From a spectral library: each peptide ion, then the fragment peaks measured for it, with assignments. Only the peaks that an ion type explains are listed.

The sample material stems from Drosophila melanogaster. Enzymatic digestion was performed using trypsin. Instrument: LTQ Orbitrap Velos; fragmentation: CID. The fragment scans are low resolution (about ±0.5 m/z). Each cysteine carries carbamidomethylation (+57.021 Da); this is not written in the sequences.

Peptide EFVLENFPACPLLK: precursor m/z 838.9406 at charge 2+
1302.69|6 [y11 M+1]
1301.63|11 [y11]
1207.30|12 [b10]
1189.67|10 [y10 M+1]
1188.63|19 [y10]
1171.70|4 [y10-17]
1060.60|14 [y9 M+1]
1059.59|33 [y9]
946.59|11 [y8 M+1]
945.58|25 [y8]
880.57|5 [b7 M+1]
879.44|11 [b7]
861.52|13 [b7-18]
799.54|29 [y7 M+1]
798.55|100 [y7]
732.39|4 [b6]
715.46|5 [b6-17]
701.53|4 [y6]
630.46|5 [y5]
470.50|9 [y4]
358.34|4 [b3-18]
Probability: 99%

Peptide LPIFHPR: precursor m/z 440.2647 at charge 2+
766.53|5 [y6]
677.44|18 [a6]
670.41|5 [y5 M+1]
669.43|23 [y5]
608.46|4 [b5]
557.30|7 [y4 M+1]
556.31|34 [y4]
410.40|5 [y3 M+1]
409.30|14 [y3]
383.96|100 [y6^2+]
335.44|7 [y5^2+]
272.31|9 [y2]
211.21|9 [b2]
183.26|6 [a2]
Probability: 99%

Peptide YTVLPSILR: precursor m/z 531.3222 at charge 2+
798.55|10 [y7 M+1]
797.62|36 [y7]
699.53|6 [y6 M+1]
698.53|32 [y6]
586.40|16 [y5 M+1]
585.41|100 [y5]
477.33|18 [b4]
459.41|6 [b4-18]
449.38|18 [a4]
383.45|5 [y3-18]
364.36|8 [b3]
346.35|20 [b3-18]
265.25|6 [b2]
247.23|8 [b2-18]
237.20|7 [a2]
Probability: 98%

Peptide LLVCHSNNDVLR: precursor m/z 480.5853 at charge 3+
663.97|17 [y11^2+]
607.47|100 [y10^2+]
598.56|9 [y10-18^2+ or y5-18]
557.89|11 [y9^2+]
548.88|3 [y9-18^2+]
387.39|2 [y3]
227.31|3 [b2]
199.20|4 [a2]
Probability: 99%

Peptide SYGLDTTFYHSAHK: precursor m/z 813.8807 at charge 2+
1480.55|20 [b13]
1376.66|18 [y12]
1343.49|33 [b12]
1207.51|25 [y10 M+1]
1206.43|75 [y10]
1188.56|22 [y10-18]
1092.39|29 [y9 M+1]
1091.42|95 [y9]
1073.44|16 [y9-18]
991.49|31 [y8 M+1]
990.42|49 [y8]
890.43|19 [y7 M+1]
889.46|40 [y7]
770.44|19 [y13^2+]
742.27|56 [y6]
740.99|53 [b13^2+]
688.94|100 [y12^2+]
679.88|45 [y12-18^2+]
660.24|20 [y11^2+]
651.26|20 [y11-18^2+]
603.94|18 [y10^2+]
579.30|33 [y5]
561.30|18 [y5-18]
546.61|21 [y9^2+]
442.37|24 [y4]
308.31|27 [b3]
Probability: 99%